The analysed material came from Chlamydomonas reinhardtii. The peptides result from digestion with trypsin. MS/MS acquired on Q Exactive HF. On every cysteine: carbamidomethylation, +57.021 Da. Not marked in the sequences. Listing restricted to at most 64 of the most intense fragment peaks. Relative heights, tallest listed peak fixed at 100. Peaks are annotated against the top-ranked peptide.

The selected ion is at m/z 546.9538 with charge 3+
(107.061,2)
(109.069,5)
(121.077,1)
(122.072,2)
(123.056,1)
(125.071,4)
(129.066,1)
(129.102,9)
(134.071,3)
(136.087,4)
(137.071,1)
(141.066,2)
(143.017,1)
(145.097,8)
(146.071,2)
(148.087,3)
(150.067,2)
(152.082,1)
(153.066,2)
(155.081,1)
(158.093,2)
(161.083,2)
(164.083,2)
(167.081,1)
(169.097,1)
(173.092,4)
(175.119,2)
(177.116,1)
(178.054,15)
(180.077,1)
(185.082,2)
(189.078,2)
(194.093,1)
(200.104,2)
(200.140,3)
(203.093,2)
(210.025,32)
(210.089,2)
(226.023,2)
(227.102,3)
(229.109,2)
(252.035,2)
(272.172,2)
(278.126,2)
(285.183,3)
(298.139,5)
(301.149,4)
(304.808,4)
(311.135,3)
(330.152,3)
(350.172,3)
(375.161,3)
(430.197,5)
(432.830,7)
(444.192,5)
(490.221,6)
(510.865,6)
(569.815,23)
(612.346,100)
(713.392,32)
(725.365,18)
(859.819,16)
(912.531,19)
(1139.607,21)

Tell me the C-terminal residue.
Arginine (R)

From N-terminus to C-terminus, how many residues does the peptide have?
Length: 16 residues.

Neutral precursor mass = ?
Using (m/z − 1.00728) × 3, the mass is 1637.840 Da.

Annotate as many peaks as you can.
y6: 612.346
y7: 713.392
y11^2+: 569.815
y9: 912.531
y14-17^2+: 725.365
a2: 145.097
int AEP: 298.139
b2: 173.092
b3: 301.149
int EP: 227.102
int AK: 200.140
y1: 175.119
y2: 272.172
y1-17: 158.093
int AQ: 200.104
int PA: 169.097
b2-18: 155.081

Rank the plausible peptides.
TAQAEPEAKTPAATPR (0.99)

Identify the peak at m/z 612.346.
m/z 612.346 is identified as y6, representing the last 6 residues (PAATPR), charge 1+.

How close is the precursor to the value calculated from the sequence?
Compared with the calculated m/z (546.9530), the error amounts to +1.4 ppm.

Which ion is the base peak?
The annotation at m/z 612.346 is y6, which stands for the last 6 residues (PAATPR), charge 1+.